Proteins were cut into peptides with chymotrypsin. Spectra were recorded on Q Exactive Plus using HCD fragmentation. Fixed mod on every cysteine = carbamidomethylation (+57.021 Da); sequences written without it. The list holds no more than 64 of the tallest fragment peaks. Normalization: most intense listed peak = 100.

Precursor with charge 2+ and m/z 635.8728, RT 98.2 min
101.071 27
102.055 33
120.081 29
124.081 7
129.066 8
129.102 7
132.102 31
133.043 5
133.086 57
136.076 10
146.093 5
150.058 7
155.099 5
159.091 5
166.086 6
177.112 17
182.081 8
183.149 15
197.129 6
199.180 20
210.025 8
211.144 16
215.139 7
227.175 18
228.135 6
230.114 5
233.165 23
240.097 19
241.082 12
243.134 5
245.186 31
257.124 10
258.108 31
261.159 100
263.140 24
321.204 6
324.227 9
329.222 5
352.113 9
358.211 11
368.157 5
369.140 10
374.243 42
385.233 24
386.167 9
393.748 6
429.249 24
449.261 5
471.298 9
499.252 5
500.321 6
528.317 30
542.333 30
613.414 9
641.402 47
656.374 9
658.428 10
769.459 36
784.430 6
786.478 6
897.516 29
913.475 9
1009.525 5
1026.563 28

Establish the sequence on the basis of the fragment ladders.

In neutral form, the 2+ precursor at m/z 635.8728 has a mass of 1269.731 Da.

b-ion series, N-terminus onward, starting at 1.007 (a proton):
b2 211.144: +210.137 = perhaps L/I + P (order unknown)
b3 324.227: +113.083 = L/I
b4 471.298: +147.071 = F
b5 542.333: +71.035 = A
b6 641.402: +99.069 = V
b7 769.459: +128.057 = Q
b8 897.516: +128.057 = Q
b9 1026.563: +129.047 = E
Remainder from the last b ion to MH+ minus water: 226.16 = possibly L/I + L/I

Together the steps give (210.137 Da)LFAVQQE(226.16 Da), with each open stretch written as its mass. Read L as L or I.

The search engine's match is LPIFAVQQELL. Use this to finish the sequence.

- LP: calculated 210.137, observed 210.137
- LL: calculated 226.168, observed 226.16
Total: 1269.733 Da calculated, 1269.731 Da from the precursor.

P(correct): 99%
Identified fragments:
- 101.071: Q immonium
- 102.055: E immonium
- 120.081: F immonium
- 132.102: y1
- 183.149: a2
- 211.144: b2
- 227.175: y2-H2O
- 245.186: y2
- 324.227: b3
- 358.211: int. PIF
- 368.157: int. QQE-H2O
- 386.167: int. QQE
- 429.249: int. PIFA
- 471.298: b4
- 499.252: int. QQEL
- 528.317: int. PIFAV
- 542.333: b5
- 641.402: b6
- 656.374: int. PIFAVQ
- 769.459: b7
- 897.516: b8
- 1009.525: b9-NH3
- 1026.563: b9